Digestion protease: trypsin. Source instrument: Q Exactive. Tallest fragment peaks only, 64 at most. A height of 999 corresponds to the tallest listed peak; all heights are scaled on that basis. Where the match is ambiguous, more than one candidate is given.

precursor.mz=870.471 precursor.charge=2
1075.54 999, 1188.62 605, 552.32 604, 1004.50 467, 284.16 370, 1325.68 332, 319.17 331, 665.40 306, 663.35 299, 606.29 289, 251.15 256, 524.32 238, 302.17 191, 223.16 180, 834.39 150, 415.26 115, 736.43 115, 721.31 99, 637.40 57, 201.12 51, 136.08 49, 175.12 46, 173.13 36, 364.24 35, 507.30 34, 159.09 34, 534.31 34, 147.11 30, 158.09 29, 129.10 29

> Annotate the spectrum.
175.12: y1 | 319.17: y3 | 606.29: y6 | 721.31: y7 | 834.39: y8 | 1004.50: y10 | 1075.54: y11 | 1188.62: y12 | 1325.68: y13 | 663.35: y13++ | 302.17: b3 | 415.26: b4 | 552.32: b5 | 665.40: b6 | 736.43: b7 | 158.09: y1-NH3 | 284.16: b3-H2O | 534.31: b5-H2O | 524.32: a5 | 637.40: a6 | 223.16: LH-CO internal | 251.15: LH internal | 364.24: LLH internal

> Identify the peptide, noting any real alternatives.
STLLHIAGLLDTADSGR 99%

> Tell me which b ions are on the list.
b3, b4, b5, b6 and b7.

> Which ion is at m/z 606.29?
The ion y6 accounts for m/z 606.29: the last 6 residues (TADSGR), charge 1+.

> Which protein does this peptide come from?
ABC transporter related protein (Pden_1839, A1B342), residues 49 to 65.